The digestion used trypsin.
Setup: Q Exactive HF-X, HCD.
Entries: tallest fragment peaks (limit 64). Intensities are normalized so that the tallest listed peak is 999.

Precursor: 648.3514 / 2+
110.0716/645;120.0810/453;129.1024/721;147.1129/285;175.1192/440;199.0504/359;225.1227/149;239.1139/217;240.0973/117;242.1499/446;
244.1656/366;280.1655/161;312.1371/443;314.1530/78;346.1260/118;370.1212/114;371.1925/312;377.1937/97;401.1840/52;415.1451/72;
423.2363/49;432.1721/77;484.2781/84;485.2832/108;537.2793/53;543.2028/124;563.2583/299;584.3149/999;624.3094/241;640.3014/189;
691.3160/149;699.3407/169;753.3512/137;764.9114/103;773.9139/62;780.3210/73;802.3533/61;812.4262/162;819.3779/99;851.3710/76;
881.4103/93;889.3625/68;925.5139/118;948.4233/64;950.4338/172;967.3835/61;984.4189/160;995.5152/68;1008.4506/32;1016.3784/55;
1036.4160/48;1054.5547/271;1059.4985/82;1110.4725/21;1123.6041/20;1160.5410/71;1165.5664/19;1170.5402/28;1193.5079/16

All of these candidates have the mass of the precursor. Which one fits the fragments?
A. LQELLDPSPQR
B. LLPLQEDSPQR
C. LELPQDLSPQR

(A)

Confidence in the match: 0.99
What each peak is: 175.1192: y1, 225.1227: b2-NH3, 242.1499: b2, 371.1925: b3, 484.2781: b4, 584.3149: y5, 699.3407: y6, 812.4262: y7, 925.5139: y8, 1054.5547: y9